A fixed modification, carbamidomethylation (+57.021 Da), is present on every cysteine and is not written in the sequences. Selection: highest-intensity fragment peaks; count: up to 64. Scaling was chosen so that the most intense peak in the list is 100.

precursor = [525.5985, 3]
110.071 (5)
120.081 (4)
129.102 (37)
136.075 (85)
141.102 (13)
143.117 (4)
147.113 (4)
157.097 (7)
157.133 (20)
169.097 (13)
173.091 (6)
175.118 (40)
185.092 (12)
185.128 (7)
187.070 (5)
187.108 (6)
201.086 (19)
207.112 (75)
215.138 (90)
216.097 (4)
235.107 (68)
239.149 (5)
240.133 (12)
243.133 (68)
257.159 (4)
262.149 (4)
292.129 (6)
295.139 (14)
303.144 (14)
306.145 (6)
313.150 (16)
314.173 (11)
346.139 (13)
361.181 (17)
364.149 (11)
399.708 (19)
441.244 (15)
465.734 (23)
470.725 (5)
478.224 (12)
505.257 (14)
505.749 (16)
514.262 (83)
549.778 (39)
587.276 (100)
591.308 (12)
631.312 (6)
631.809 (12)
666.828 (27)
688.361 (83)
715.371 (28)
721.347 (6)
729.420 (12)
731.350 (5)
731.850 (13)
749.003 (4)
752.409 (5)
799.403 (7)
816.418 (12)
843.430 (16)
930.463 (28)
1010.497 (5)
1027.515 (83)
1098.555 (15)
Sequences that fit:
* IEAYAPSQKPEGER (confidence 99%)
Modifications: none | Chemical formula: C68H107N19O24 | Calculated monoisotopic mass: 1573.7736 Da | Precursor mass error: +0.0 ppm | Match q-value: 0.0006 | Protein match: Multifunctional fusion protein (rbcS, G9FID9) | Location: 125-138 | Taxon: Phaeocystis antarctica | Cleavage: one end was not made by the enzyme
Fragment assignments: 587.276 (y5) | 215.138 (a2) | 136.075 (Imm-Y) | 514.262 (y9^2) | 1027.515 (y9) | 207.112 (internal-AY-CO) | 243.133 (b2) | 235.107 (internal-AY) | 175.118 (y1) | 549.778 (y10^2) | 715.371 (y6) | 930.463 (y8) | 666.828 (y12^2) | 465.734 (y8^2) | 201.086 (internal-EA) | 361.181 (y3) | 313.150 (internal-PSQ) | 843.430 (y7) | 505.749 (y9-NH3^2) | 441.244 (internal-PSQK) | 1098.555 (y10) | 295.139 (internal-PSQ-H2O) | 505.257 (y9-H2O^2) | 346.139 (internal-EAY-H2O) | 169.097 (internal-AP) | 141.102 (internal-AP-CO) | 185.092 (internal-PS) | 364.149 (internal-EAY) | 314.173 (b3) | 157.097 (internal-PS-CO) | 173.091 (internal-EA-CO) | 631.312 (y11^2) | 306.145 (internal-AYA) | 1010.497 (y9-NH3) | 187.070 (internal-EG) | 731.350 (y13^2) | 216.097 (internal-SQ) | 257.159 (internal-QK)

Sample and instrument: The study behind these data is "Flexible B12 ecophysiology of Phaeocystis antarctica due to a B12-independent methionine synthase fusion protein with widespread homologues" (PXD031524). The sample under study is from Phaeocystis antarctica. Digestion protease: trypsin. The experiment used Q Exactive as its mass spectrometer.